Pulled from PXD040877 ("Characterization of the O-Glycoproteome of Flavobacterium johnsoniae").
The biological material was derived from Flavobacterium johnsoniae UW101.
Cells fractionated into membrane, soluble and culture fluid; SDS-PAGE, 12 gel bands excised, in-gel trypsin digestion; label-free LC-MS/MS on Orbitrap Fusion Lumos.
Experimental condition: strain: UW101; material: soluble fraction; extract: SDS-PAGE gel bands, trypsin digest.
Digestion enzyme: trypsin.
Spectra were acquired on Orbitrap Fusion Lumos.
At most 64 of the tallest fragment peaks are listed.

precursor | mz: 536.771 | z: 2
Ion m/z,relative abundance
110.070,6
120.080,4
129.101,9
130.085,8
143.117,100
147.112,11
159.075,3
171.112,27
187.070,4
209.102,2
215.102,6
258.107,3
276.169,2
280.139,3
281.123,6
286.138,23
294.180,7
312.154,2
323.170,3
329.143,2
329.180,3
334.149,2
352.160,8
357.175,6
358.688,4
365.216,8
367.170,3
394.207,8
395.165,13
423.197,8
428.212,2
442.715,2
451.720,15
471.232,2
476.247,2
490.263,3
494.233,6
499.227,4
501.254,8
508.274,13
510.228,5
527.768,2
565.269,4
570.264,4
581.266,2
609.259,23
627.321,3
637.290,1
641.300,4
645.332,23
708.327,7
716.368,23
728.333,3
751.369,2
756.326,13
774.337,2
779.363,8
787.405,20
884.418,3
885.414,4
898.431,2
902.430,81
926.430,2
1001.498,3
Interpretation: AVDAAHE(me)AFK [probable, 90%]
Molecular formula: C48H73N13O15 | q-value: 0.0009 | Protein match: Aldehyde dehydrogenase (Fjoh_2967, A5FFM7) | Location: 56-65 | Neutral mass: 1071.527 Da
Peak identities: {"y1": 147.112, "y2": 294.180, "y3": 365.216, "y4": 508.274, "y5": 645.332, "y5++": 323.170, "y6": 716.368, "y6++": 358.688, "y7": 787.405, "y7++": 394.207, "y8": 902.430, "y8++": 451.720, "y9": 1001.498, "y9++": 501.254, "b2": 171.112, "b3": 286.138, "b4": 357.175, "b5": 428.212, "b6": 565.269, "b7": 708.327, "b8": 779.363, "b9": 926.430, "y1-H2O": 129.101, "y1-NH3": 130.085, "y2-H2O": 276.169, "y4-H2O": 490.263, "y5-H2O": 627.321, "y8-H2O": 884.418, "y8-H2O++": 442.715, "a2": 143.117, "a4": 329.180, "a8": 751.369, "a9": 898.431, "prec-H2O++": 527.768, "internal-DA-CO": 159.075, "internal-DA": 187.070, "internal-AH": 209.102, "internal-VD": 215.102, "internal-DAA": 258.107, "internal-AAH": 280.139, "internal-HE(me)": 281.123, "internal-AHE(me)-H2O": 334.149, "internal-AHE(me)": 352.160, "internal-DAAH": 395.165, "internal-AAHE(me)": 423.197, "internal-HE(me)AF": 499.227, "imm H": 110.070, "imm F": 120.080}